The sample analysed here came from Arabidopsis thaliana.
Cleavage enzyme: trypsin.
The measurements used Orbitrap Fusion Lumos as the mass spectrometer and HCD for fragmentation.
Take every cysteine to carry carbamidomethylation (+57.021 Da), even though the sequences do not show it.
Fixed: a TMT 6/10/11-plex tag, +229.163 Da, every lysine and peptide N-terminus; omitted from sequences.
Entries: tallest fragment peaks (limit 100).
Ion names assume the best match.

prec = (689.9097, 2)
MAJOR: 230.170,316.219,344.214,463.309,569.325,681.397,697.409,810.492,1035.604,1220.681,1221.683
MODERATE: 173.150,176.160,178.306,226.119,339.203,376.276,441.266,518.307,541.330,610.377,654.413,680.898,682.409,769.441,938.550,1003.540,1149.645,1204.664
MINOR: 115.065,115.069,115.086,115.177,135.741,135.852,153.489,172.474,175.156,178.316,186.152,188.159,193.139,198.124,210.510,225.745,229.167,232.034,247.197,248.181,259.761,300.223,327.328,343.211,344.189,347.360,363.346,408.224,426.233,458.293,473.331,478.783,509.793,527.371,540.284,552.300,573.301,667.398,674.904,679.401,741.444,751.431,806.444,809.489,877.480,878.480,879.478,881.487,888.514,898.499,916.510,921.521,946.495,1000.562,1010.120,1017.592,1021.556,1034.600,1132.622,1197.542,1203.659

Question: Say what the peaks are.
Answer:
376.28	y(1) +K
463.31	y(2) +S
610.38	y(3) +F
697.41	y(4) +S
810.49	y(5) +L
938.55	y(6) +Q
1035.60	y(7) +P
518.31	y(7)^2
344.21	b(1) +N
441.27	b(2) +P
569.33	b(3) +Q
682.41	b(4) +L
769.44	b(5) +S
916.51	b(6) +F
1003.54	b(7) +S
679.40	y(4)-H2O
921.52	y(6)-NH3
1017.59	y(7)-H2O
509.79	y(7)-NH3^2
552.30	b(3)-NH3
751.43	b(5)-H2O
898.50	b(6)-H2O
316.22	a(1)
541.33	a(3)
654.41	a(4)
741.44	a(5)
888.51	a(6)
680.90	p-H2O^2
681.40	p-NH3^2
198.12	PQ-CO internal
226.12	PQ internal
339.20	PQL internal
426.23	PQLS internal
573.30	PQLSF internal
230.17	cleaved tag

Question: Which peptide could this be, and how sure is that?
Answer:
* NPQLSFSK (0.99)

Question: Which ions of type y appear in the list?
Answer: y1, y2, y3, y4, y5, y6 and y7.